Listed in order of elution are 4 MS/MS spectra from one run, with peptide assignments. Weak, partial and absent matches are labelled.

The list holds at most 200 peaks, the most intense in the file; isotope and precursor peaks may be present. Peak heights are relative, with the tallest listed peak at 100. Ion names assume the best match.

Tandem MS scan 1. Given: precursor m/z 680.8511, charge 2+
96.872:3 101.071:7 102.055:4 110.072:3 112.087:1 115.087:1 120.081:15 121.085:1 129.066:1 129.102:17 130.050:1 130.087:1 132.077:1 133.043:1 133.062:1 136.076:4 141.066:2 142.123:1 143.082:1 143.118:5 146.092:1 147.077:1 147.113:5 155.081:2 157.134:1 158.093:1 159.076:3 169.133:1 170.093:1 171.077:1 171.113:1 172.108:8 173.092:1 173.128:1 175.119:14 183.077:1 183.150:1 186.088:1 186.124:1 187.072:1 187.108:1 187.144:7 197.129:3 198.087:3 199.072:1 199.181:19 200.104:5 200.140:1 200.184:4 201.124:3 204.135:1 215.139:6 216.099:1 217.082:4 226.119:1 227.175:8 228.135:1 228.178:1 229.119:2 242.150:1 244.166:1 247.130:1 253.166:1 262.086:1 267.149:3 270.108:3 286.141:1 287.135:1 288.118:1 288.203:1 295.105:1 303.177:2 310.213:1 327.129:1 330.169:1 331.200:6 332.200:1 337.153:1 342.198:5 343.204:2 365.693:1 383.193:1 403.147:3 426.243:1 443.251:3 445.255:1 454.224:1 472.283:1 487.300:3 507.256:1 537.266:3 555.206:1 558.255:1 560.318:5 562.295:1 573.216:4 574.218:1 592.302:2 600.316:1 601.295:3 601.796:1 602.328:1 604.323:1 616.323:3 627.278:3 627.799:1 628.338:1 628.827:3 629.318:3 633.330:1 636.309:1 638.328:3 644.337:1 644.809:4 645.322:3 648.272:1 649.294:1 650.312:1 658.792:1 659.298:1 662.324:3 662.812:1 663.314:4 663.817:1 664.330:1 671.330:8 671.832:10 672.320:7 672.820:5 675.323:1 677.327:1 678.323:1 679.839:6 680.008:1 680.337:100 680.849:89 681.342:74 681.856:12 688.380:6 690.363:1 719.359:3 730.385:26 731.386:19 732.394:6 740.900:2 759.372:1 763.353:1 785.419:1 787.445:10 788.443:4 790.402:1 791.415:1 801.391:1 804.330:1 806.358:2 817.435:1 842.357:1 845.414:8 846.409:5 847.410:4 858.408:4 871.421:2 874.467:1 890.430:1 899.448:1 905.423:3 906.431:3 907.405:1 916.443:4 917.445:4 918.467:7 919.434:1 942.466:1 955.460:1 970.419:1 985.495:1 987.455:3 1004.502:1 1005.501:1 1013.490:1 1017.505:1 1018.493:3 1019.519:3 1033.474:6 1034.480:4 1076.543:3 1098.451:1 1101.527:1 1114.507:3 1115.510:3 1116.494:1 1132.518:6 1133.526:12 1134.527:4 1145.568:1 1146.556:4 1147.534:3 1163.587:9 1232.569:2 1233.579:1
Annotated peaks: y1+ 147.113; y3+ 331.200; y6+ 604.323; y7+ 719.359; y9+ 918.467; y10+ 1033.474; y11+ 1146.556; b2+ 215.139; b4+ 443.251; b8+ 858.408; y1-H2O+ 129.102; y1-NH3+ 130.087; b2-H2O+ 197.129; b3-H2O+ 310.213; b10-NH3+ 1013.490; a2+ 187.144; precursor++ 680.849; imm(Q) 101.071; y3+ iso1 332.200; y10+ iso1 1034.480
Candidate sequences:
#1 LTIN[Deamidated]AQDTTAPSK	0.85
#2 something else	0.15
Bond coverage: 8 of 12; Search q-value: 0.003; Stretches of unproven order: L1-T2, A5-Q6, T9-A10, P11-S12

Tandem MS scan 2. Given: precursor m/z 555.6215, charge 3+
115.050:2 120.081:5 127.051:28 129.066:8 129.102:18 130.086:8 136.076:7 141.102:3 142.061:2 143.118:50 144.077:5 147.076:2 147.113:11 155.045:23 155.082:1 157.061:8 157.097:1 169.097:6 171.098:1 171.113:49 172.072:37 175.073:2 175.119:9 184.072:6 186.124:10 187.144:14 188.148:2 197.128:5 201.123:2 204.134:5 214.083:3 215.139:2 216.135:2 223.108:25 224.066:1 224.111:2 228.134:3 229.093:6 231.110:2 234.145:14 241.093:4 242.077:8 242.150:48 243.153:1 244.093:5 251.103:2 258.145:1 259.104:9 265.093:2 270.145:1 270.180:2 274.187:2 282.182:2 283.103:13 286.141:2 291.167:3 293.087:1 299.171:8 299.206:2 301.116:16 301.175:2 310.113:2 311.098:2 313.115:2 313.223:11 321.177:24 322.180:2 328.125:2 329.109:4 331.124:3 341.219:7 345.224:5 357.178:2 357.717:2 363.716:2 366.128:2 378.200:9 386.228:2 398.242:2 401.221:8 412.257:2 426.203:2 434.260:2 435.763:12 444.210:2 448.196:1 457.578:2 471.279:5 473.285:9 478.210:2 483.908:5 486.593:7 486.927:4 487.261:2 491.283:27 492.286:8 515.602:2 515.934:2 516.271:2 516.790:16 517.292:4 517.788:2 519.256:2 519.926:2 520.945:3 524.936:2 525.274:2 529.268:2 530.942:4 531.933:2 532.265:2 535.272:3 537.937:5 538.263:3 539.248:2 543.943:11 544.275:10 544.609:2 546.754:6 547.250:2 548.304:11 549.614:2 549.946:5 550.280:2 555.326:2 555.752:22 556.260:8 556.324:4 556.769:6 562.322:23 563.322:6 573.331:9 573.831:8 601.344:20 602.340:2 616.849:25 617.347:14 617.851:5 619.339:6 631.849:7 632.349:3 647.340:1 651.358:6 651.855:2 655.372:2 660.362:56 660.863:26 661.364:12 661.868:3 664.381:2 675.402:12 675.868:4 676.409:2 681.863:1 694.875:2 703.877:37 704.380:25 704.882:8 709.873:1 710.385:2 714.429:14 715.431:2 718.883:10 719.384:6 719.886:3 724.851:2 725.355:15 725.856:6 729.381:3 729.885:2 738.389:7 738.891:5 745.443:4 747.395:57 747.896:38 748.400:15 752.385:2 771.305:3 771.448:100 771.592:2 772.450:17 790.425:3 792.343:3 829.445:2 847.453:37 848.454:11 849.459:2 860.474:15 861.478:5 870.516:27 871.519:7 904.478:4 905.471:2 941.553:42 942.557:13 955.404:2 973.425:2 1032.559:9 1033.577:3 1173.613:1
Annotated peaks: y1+ 147.113; y2+ 234.145; y3+ 321.177; y4+ 434.260; y5+ 491.283; y6+ 562.322; y7+ 675.402; y8+ 790.425; y9+ 847.453; y10+ 1032.559; y10++ 516.790; y11++ 573.331; y12++ 616.849; y13++ 660.362; y14++ 703.877; y15++ 747.395; b2+ 172.072; b3+ 259.104; y1-H2O+ 129.102; y1-NH3+ 130.086; y2-H2O+ 216.135; y9-H2O+ 829.445; y13-H2O++ 651.358; y14-H2O++ 694.875; y15-H2O++ 738.389; b2-NH3+ 155.045; b3-H2O+ 241.093; b3-NH3+ 242.077; b4-H2O+ 328.125; b4-NH3+ 329.109; b10-NH3+ 973.425; a2+ 144.077; a3+ 231.110; precursor-H2O+++ 549.614; precursor-NH3+++ 549.946; LAG internal 242.150; GIS internal 258.145; GDL internal 286.141; GDLA internal 357.178; LAG internal iso1 243.153; y3+ iso1 322.180; y5+ iso1 492.286; y10++ iso1 517.292; y10++ iso2 517.788; precursor-NH3+++ iso1 550.280; y6+ iso1 563.322; y11++ iso1 573.831; y12++ iso1 617.347; y12++ iso2 617.851; y13-H2O++ iso1 651.855; y13++ iso1 660.863; y13++ iso2 661.364; y13++ iso3 661.868; y7+ iso1 676.409; y14++ iso1 704.380; y14++ iso2 704.882; y15-H2O++ iso1 738.891; y15++ iso1 747.896; y15++ iso2 748.400; y9+ iso1 848.454; y9+ iso2 849.459
Candidate sequences:
#1 GNSSSSLK[Carbamidomethyl]GDLAGISSK	0.70
#2 something else	0.30

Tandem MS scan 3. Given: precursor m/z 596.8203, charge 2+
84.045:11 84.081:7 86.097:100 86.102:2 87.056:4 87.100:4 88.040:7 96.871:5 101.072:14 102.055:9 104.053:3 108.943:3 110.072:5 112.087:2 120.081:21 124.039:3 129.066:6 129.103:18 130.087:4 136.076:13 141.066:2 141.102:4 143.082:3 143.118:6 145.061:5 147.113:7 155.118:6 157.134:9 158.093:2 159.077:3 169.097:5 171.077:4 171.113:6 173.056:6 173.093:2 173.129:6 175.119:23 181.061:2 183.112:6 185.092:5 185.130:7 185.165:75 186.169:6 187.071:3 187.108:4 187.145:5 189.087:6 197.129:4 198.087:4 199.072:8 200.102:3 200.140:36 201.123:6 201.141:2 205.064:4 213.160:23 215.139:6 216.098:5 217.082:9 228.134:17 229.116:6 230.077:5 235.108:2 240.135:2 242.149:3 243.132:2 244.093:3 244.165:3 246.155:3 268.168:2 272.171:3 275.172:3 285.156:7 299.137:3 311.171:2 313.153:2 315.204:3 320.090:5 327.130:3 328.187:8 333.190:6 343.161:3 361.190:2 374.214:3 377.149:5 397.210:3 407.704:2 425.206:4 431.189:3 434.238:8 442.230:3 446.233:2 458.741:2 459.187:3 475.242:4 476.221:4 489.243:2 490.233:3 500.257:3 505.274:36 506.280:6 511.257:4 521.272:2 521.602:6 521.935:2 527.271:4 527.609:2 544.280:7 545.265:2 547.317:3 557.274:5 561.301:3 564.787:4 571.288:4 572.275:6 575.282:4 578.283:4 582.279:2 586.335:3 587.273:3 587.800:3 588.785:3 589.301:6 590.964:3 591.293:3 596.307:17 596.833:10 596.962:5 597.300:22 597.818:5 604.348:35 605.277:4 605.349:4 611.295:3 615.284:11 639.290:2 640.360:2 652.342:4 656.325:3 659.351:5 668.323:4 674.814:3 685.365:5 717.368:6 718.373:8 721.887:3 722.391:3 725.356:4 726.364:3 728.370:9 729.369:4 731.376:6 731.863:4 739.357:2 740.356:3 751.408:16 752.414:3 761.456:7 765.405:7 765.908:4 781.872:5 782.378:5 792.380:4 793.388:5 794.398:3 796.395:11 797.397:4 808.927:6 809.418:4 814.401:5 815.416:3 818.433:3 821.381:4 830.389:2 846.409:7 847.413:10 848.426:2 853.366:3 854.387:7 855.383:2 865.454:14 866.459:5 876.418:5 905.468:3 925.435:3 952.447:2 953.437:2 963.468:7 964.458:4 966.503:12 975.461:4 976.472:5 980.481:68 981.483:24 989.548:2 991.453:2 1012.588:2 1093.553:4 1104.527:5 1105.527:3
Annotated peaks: y1+ 175.119; y2+ 246.155; y3+ 333.190; y4+ 434.238; y5+ 505.274; y6+ 604.348; y7+ 751.408; y8+ 865.454; y9+ 980.481; y10+ 1093.553; b2+ 213.160; b3+ 328.187; b4+ 442.230; b5+ 589.301; y1-NH3+ 158.093; y6-H2O+ 586.335; y9-NH3+ 963.468; b4-NH3+ 425.206; b5-H2O+ 571.288; b5-NH3+ 572.275; a2+ 185.165; a5+ 561.301; SA-H2O internal 141.066; VA-CO internal 143.118; SA internal 159.077; TS-H2O internal 171.077; VA internal 171.113; AT internal 173.093; TS internal 189.087; ID-CO internal 201.123; ID internal 229.116; DN internal 230.077; IDN internal 343.161; NFV internal 361.190; DNF internal 377.149; IDNF internal 490.233; imm(L/I) 86.097; imm(N) 87.056; imm(D) 88.040; imm(R-NH3) 112.087; imm(F) 120.081; imm(L/I) iso1 87.100; a2+ iso1 186.169; y5+ iso1 506.280; y6+ iso1 605.349; y7+ iso1 752.414; y8+ iso1 866.459; y9+ iso1 981.483
Candidate sequences:
#1 VIDNFVATSAR	0.99
Bond coverage: 10 of 10; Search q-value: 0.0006; Stretches of unproven order: none

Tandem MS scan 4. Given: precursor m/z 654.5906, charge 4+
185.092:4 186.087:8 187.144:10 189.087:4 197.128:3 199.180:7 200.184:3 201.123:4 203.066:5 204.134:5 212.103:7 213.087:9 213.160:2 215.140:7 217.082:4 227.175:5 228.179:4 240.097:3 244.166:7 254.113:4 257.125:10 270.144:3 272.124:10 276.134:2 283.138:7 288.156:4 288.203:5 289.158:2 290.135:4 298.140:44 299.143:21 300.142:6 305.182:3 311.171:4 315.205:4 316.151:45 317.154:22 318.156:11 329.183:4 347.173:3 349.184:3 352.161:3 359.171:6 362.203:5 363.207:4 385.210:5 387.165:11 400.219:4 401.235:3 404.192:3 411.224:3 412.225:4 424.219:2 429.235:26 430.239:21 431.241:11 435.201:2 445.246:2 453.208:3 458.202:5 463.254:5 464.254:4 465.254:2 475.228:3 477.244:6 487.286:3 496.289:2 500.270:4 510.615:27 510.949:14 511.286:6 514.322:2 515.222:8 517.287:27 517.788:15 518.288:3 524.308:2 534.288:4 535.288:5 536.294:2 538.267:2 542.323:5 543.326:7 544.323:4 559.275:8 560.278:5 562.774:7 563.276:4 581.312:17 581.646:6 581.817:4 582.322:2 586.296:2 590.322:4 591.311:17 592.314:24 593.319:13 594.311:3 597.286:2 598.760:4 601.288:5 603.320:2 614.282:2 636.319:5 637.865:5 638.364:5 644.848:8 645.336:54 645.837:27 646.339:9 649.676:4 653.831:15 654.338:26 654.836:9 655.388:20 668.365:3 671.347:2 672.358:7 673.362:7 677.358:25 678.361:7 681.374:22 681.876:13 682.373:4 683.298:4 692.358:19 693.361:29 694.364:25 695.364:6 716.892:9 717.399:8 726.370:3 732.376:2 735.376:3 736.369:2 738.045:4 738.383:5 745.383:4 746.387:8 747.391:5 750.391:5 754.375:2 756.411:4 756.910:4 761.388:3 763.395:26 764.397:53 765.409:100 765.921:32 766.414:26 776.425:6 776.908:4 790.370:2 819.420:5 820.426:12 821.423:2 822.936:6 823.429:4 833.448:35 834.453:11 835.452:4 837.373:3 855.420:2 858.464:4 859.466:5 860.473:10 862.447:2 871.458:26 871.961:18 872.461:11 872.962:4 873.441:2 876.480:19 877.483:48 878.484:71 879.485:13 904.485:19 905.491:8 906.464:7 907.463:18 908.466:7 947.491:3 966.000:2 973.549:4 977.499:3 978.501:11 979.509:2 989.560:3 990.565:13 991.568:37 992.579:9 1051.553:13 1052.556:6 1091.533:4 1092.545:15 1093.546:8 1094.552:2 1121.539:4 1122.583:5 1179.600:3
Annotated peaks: y6+ 594.311; y10++ 517.287; y11++ 581.312; y13++ 681.374; y14++ 716.892; y15+++ 510.615; y16++ 822.936; y17++ 871.458; y22+++ 738.045; b2+ 189.087; b3+ 290.135; b5+ 500.270; y15-H2O++ 756.411; y17-H2O++ 862.447; b3-H2O+ 272.124; b4-H2O+ 385.210; b6-NH3+ 597.286; b8-H2O+ 754.375; b9-H2O+ 855.420; precursor++++ 654.338; PNA internal 283.138; SLQ-H2O internal 311.171; SLQ internal 329.183; ASLQ internal 400.219; y15+++ iso1 510.949; y15+++ iso2 511.286; y10++ iso1 517.788; y10++ iso2 518.288; y11++ iso1 581.817; y11++ iso2 582.322; y13++ iso1 681.876; y13++ iso2 682.373; y14++ iso1 717.399; y22+++ iso1 738.383; y15-H2O++ iso1 756.910; y17++ iso1 871.961; y17++ iso2 872.461; y17++ iso3 872.962
Candidate sequences:
#1 TSTLPNASTPDPASLQPSVRPGAHGR as its M+1 isotope	0.90
Bond coverage: 12 of 25; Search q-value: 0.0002; Stretches of unproven order: T1-S2, N6-T9, S14-L15, P17-R20, P21-R26

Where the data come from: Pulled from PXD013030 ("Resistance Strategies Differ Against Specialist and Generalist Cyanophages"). Sample conditions: organism: Synechococcus; treatment: cyanophage infection. The sample was digested using trypsin. Spectra were acquired by HCD fragmentation; the instrument was Q Exactive.